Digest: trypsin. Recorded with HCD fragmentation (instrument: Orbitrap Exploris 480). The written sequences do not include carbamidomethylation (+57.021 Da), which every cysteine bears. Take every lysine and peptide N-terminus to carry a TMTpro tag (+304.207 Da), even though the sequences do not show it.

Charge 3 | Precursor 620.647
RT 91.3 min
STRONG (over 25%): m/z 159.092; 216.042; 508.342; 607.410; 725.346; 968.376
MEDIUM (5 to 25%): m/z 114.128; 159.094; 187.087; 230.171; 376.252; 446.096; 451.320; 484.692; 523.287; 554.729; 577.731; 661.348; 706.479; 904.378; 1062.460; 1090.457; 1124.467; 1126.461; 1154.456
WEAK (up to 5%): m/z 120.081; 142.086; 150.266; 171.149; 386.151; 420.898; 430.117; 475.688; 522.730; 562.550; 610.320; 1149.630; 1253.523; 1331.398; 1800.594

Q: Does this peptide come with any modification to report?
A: Yes, report oxidation on M2 and phosphorylation on Y5.

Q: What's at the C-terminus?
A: Lysine (K)

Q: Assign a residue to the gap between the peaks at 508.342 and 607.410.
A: They sit 99.068 apart, and that matches valine (V) (residue mass 99.068).

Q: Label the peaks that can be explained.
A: 451.320: y1; 508.342: y2; 607.410: y3; 706.479: y4; 376.252: b1; 523.287: b2; 610.320: b3; 725.346: b4; 968.376: b5; 1154.456: b6; 1253.523: b7; 661.348: b4-CH4SO; 904.378: b5-CH4SO; 1090.457: b6-CH4SO; 1126.461: a6; 430.117: internal Y[+79.9663]W; 446.096: internal SDY[+79.9663]; 159.092: imm(W); 216.042: imm(Y(ph))

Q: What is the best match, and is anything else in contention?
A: AM[+15.9949]SDY[+79.9663]WVVGK, probability 99%

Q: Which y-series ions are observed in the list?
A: y1, y2, y3 and y4.

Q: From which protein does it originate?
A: Vacuolar fusion protein CCZ1 homolog (CCZ1, P86791), residues 433 to 442.